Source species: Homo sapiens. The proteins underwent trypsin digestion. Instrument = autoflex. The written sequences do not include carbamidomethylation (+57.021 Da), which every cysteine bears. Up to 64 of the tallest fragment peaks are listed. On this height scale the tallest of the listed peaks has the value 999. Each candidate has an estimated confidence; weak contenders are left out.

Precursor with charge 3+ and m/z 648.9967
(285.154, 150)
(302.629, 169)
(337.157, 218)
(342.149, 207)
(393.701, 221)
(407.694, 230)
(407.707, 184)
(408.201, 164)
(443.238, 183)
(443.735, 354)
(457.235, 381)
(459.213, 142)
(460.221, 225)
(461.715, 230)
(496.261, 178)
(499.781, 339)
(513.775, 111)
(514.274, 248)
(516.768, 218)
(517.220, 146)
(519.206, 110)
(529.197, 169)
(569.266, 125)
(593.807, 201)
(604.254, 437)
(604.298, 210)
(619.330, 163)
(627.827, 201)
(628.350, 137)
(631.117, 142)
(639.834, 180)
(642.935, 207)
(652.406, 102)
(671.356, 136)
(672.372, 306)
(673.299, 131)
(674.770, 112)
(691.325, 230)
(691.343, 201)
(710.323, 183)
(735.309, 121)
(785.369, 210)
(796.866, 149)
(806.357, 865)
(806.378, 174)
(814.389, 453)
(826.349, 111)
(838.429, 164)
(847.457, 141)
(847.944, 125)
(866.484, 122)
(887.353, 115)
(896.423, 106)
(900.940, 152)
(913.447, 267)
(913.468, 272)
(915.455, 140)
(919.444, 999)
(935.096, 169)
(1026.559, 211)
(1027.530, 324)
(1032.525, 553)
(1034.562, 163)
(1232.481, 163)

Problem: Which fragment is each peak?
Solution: 919.444 y8, 806.357 y7, 1032.525 y9, 814.389 b7, 604.254 b5, 457.235 b8++, 913.468 b8, 460.221 y8++, 516.768 y9++, 1026.559 b9, 604.298 y5, 342.149 b6-H2O++, 627.827 b11++, 691.343 y6, 407.707 b7++, 302.629 b5++, 838.429 y15-H2O++, 619.330 b11-NH3++, 517.220 b4, 459.213 y4-NH3, 847.457 y15++, 671.356 b12++, 513.775 b9++, 896.423 b8-NH3

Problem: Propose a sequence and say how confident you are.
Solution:
- NHQHSPLVLIDSQNNTK | 99%